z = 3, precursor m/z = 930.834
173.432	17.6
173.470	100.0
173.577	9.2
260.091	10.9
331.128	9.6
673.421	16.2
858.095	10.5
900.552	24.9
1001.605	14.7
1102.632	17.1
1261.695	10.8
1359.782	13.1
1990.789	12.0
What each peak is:
mz,ion
673.421,y7
900.552,y10 +GAV
1001.605,y11 +T
1102.632,y12 +T
1359.782,y15 +VSA
260.091,b3 +SGD
331.128,b4 +A
What it could be: {"SGDAPITVGQLGTAYVSATTGAVATALGLK": 0.60}
Neutral mass: 2789.480 Da

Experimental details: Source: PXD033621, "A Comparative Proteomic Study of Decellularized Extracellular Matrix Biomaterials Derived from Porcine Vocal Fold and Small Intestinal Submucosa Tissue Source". The sample was taken from Sus scrofa. The protein sample was treated with trypsin for digestion. Measurements were performed with Orbitrap Fusion as the instrument.